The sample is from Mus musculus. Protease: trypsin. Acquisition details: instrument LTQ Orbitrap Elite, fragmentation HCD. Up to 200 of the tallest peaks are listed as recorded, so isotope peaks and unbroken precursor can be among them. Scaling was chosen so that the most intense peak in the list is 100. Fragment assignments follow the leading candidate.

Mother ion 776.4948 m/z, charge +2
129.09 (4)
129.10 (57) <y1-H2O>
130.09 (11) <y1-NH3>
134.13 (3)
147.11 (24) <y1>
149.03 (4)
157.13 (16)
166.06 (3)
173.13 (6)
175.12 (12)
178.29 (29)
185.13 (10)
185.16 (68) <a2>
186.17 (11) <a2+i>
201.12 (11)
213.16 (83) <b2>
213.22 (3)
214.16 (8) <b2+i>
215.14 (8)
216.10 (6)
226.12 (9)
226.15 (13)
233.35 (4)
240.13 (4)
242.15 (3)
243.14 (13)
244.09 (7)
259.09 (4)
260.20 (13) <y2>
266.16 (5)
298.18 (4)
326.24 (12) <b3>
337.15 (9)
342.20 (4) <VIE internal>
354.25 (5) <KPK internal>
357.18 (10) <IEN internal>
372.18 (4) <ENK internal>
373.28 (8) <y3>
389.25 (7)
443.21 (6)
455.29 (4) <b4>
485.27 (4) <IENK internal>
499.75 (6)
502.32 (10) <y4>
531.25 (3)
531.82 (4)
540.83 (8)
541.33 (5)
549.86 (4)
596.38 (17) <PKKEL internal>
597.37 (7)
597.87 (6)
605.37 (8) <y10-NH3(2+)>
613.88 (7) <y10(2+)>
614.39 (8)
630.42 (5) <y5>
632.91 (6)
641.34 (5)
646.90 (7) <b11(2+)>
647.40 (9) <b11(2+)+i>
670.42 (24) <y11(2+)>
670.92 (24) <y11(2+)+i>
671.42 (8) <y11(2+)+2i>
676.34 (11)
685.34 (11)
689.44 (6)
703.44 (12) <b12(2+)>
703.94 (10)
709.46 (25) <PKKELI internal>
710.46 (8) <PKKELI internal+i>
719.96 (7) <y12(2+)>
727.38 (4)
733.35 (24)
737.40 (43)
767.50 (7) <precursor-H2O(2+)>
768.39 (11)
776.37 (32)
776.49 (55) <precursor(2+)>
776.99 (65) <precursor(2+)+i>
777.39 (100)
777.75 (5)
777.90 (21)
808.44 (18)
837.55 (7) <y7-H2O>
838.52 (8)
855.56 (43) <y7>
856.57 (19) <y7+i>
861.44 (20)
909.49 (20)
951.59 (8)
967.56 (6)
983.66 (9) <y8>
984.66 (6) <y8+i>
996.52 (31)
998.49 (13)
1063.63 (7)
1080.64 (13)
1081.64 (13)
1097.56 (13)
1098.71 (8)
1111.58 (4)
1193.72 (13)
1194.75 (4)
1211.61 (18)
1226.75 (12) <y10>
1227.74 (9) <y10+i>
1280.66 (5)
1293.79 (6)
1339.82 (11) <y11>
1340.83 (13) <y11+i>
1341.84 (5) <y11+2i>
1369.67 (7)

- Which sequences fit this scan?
  1. IVIENKPKKELIK [0.99]

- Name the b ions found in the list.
  b2, b3, b4, b11 and b12.

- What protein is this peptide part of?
  DNA topoisomerase 2-alpha (Top2a, Q01320), residues 1062 to 1074.

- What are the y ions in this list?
  y1, y2, y3, y4, y5, y7, y8, y10, y11 and y12.